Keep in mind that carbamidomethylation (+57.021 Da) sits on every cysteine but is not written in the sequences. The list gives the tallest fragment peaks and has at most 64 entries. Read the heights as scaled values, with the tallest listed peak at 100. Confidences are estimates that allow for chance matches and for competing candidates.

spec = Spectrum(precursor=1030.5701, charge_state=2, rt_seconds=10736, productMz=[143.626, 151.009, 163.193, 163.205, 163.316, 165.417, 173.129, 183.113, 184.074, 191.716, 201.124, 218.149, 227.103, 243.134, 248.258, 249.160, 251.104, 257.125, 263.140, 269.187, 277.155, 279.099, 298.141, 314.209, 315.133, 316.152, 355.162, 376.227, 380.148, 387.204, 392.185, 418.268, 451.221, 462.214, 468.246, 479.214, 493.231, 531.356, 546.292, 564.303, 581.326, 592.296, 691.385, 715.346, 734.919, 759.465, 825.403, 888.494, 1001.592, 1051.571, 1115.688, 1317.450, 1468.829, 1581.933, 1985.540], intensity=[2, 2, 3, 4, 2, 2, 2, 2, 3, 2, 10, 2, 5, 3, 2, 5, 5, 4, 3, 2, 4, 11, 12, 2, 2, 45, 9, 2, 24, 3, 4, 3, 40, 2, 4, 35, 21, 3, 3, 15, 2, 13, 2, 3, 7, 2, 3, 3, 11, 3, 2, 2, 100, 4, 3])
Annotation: 218.149 -> y2 +AK, 418.268 -> y4 +SL, 531.356 -> y5 +L, 759.465 -> y7 +DL, 1001.592 -> y9 +IE, 1468.829 -> y13, 734.919 -> y13^2+, 1581.933 -> y14 +I, 201.124 -> b2 +VT, 316.152 -> b3 +D, 479.214 -> b4 +Y, 592.296 -> b5 +I, 314.209 -> y3-NH3, 183.113 -> b2-H2O, 298.141 -> b3-H2O, 173.129 -> a2, 451.221 -> a4, 564.303 -> a5, 227.103 -> PE internal, 243.134 -> IE internal, 249.160 -> YI-CO internal, 251.104 -> DY-CO internal, 277.155 -> YI internal, 279.099 -> DY internal, 355.162 -> PEQ internal, 380.148 -> TDY internal, 392.185 -> DYI internal, 468.246 -> IPEQ internal, 493.231 -> TDYI internal
Call: VTDYIPEQIIEDLLSLAK
ID confidence: 0.99
Mods: none; Theoretical neutral mass: 2059.1089 Da; Precursor error: +8.1 ppm; Intensity explained: 86%; Backbone bonds with an ion: 9 of 17; Protein: Transient receptor potential cation channel subfamily M member 2 (NEMVEDRAFT_v1g205845, A7S2N1); Organism: Nematostella vectensis; Observed mass: 2059.126 Da; Order taken from the database: V1-T2, P6-I9, I10-E11, D12-L13, S15-L16, A17-K18

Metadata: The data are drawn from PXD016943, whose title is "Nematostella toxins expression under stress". Biological source: Nematostella vectensis. Experimental condition: material: whole polyps (3 females pooled); strain: North Carolina population; treatment: control (20 °C, normal conditions). Protein cleavage by trypsin. Tandem mass spectra were obtained on Q Exactive by means of HCD fragmentation.